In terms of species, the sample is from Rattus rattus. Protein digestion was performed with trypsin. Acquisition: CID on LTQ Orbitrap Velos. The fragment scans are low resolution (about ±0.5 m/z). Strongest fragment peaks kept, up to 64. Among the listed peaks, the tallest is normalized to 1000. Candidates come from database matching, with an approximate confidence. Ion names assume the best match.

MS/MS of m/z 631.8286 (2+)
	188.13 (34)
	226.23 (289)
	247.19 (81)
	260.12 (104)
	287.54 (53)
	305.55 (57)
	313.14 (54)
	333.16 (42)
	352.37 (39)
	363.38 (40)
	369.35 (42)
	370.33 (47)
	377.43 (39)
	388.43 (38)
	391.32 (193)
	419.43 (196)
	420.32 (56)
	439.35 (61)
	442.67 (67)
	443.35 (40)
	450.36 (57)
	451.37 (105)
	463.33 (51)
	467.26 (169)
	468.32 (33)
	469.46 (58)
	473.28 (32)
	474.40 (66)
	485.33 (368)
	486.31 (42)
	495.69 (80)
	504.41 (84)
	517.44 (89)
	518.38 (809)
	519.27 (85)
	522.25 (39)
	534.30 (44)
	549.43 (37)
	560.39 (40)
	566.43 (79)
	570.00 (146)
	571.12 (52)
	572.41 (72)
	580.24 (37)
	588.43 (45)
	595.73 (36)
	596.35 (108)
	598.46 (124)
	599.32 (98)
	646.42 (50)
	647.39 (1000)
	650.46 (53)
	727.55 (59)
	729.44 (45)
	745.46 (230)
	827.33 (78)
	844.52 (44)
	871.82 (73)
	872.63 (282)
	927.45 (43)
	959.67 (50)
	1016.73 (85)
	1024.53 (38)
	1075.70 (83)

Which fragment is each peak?
247.19 = y2 +DL; 745.46 = y7; 419.43 = b1 +[iTRAQ8plex]-N; 518.38 = b2 +V; 647.39 = b3 +E; 872.63 = b5 +PQ; 959.67 = b6 +S; 1016.73 = b7 +G; 598.46 = y6-H2O; 391.32 = y4 or a1; 420.32 = b1 13C

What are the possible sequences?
{"[iTRAQ8plex]-NVEPQSGDL": 0.99}

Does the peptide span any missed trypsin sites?
Count: 0.